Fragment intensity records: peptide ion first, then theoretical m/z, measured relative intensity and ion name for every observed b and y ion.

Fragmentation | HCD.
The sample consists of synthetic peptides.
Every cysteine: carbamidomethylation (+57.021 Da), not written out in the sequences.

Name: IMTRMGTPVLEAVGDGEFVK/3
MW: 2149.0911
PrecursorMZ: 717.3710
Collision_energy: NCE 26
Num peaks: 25
147.113 8 y1
197.128 5 y3++
245.132 2 b2
246.181 3 y2
393.250 5 y3
444.725 9 b8++
494.259 17 b9++
550.801 17 b10++
579.314 12 y5
582.301 3 y11++
615.323 38 b11++
650.841 25 b12++
680.361 6 y13++
694.341 16 y6
700.375 9 b13++
751.362 100 y7
791.390 19 b7
850.430 41 y8
921.468 34 y9
987.511 39 b9
1050.510 25 y10
1100.595 12 b10
1163.594 11 y11
1229.638 5 b11
1300.675 6 b12

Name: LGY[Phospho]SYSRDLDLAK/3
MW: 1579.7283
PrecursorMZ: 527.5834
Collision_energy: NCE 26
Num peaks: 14
147.113 7 y1
171.113 4 b2
218.150 3 y2
331.234 7 y3
414.142 3 b3
511.703 2 b8++
540.788 2 y9++
559.345 1 y5
584.304 6 y10++
625.758 16 b10++
682.300 2 b11++
705.819 22 y11++
734.329 100 y12++
1250.509 4 b10

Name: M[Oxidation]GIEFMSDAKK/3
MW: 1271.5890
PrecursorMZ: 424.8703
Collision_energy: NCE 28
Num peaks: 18
147.113 19 y1
173.626 7 y3++
205.064 8 b2
274.656 20 y5++
275.208 8 y2
318.148 15 b3
346.245 20 y3
413.710 8 y7++
447.191 17 b4
461.272 22 y4
478.231 10 y8++
534.773 3 y9++
548.304 100 y5
563.284 7 y10++
594.259 17 b5
679.344 17 y6
826.413 7 y7
955.455 5 y8

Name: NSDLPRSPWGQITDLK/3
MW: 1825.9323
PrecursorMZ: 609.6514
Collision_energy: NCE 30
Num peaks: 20
147.113 14 y1
202.082 29 b2
260.197 30 y2
317.109 16 b3
375.224 5 y3
430.193 2 b4
476.271 9 y4
529.287 3 y9++
589.356 11 y5
683.347 2 b6
699.380 100 y12++
717.414 2 y6
755.922 41 y13++
770.379 2 b7
774.436 23 y7
813.436 56 y14++
856.952 30 y15++
960.515 5 y8
1110.533 2 b10
1144.600 2 y10

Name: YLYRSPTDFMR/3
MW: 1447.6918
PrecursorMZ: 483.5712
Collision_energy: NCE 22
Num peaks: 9
277.155 10 b2
383.681 1 y6++
441.229 2 b7++
453.228 4 y3
505.248 3 y8++
568.255 5 y4
586.779 100 y9++
643.322 27 y10++
669.302 2 y5